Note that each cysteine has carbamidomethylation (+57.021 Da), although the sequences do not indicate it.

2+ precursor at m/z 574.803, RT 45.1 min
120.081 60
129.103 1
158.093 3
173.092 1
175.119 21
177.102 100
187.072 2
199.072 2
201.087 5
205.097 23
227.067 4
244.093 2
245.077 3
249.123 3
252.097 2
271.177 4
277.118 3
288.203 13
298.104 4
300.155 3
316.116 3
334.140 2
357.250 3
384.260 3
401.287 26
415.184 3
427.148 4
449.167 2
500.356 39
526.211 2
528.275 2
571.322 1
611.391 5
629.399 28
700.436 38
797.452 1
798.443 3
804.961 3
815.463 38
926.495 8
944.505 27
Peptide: GFEDAEVLLR 99%
PTMs: none | Chemical formula: C51H81N13O17 | Monoisotopic mass: 1147.5873 Da | Intensity explained: 96% | Source protein: U6 snRNA phosphodiesterase 1 (USB1, Q9BQ65) | Residues: 236-245 | Measured neutral mass: 1147.591 Da | Residues whose order the peaks leave open: G1-F2
Peak assignments: 177.102 -> a2, 120.081 -> imm(F), 500.356 -> y4, 815.463 -> y7, 700.436 -> y6, 629.399 -> y5, 944.505 -> y8, 401.287 -> y3, 205.097 -> b2, 175.119 -> y1, 288.203 -> y2, 926.495 -> y8-H2O, 611.391 -> y5-H2O, 201.087 -> int(AE), 227.067 -> int(ED-H2O), 271.177 -> y2-NH3, 298.104 -> int(EDA-H2O), 245.077 -> int(ED), 384.260 -> y3-NH3, 277.118 -> int(FE), 415.184 -> int(DAEV), 798.443 -> y7-NH3, 158.093 -> y1-NH3, 249.123 -> int(FE-CO), 300.155 -> int(AEV), 316.116 -> int(EDA), 187.072 -> int(DA), 449.167 -> b4, 334.140 -> b3, 173.092 -> int(AE-CO), 797.452 -> y7-H2O

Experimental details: Sample source (organism): Homo sapiens. Fragmentation technique: HCD.